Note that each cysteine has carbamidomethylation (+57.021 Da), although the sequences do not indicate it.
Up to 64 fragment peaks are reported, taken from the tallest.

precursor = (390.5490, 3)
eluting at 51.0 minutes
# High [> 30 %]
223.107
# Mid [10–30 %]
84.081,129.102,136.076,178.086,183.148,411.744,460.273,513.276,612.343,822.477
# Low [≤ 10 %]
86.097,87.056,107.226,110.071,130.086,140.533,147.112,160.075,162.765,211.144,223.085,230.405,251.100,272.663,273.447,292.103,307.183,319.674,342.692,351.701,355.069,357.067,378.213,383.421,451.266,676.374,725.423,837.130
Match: SYPPLVHASAK (firm)
Modified residues: none
Theoretical neutral mass: 1168.6241 Da
Precursor mass error: +0.9 ppm
Matched intensity: 74%
Cleavages seen: 6 of 10
Neutral mass: 1168.625 Da
Explained peaks:
m/z 147.112: y1
m/z 513.276: y5
m/z 612.343: y6
m/z 725.423: y7
m/z 822.477: y8
m/z 411.744: y8++
m/z 460.273: y9++
m/z 307.183: y9+++
m/z 251.100: b2
m/z 129.102: y1-H2O
m/z 130.086: y1-NH3
m/z 451.266: y9-H2O++
m/z 223.107: a2
m/z 183.148: internal PL-CO
m/z 211.144: internal PL
m/z 84.081: immonium K-NH3
m/z 86.097: immonium L/I
m/z 110.071: immonium H
m/z 136.076: immonium Y

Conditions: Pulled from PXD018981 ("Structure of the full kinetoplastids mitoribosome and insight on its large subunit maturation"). Species in the dataset: Leishmania tarentolae and Trypanosoma cruzi cruzi. Cleaved with trypsin. The spectra were recorded on Q Exactive.